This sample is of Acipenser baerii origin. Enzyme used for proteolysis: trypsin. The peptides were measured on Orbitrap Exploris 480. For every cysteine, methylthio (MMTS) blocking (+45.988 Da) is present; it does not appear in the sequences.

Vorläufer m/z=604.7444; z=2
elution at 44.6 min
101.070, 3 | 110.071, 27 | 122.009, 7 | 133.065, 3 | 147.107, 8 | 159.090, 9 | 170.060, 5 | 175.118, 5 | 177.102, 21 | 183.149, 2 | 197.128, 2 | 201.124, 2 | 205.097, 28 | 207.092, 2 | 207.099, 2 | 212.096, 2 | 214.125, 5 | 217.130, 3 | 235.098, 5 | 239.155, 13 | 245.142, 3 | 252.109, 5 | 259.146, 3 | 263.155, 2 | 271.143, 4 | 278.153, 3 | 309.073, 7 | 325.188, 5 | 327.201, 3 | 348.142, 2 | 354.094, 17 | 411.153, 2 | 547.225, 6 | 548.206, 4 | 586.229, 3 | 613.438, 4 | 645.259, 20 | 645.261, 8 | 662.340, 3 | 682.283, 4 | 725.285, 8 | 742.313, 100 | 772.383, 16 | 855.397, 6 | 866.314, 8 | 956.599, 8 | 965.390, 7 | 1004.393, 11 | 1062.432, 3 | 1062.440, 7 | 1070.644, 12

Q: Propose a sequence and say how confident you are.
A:
1) GFCLPPHCSR, probability 99%

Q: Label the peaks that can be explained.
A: 110.071 (imm H) | 175.118 (y1) | 177.102 (a2) | 205.097 (b2) | 354.094 (b3) | 411.153 (y3) | 548.206 (y4) | 645.259 (y5) | 725.285 (y6-NH3) | 742.313 (y6) | 855.397 (y7) | 1004.393 (y8)

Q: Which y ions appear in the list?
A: y1, y3, y4, y5, y6, y7 and y8.

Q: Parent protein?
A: creatine kinase (CKB, A0AAD8CGR3, Acipenser oxyrinchus), residues 139 to 148.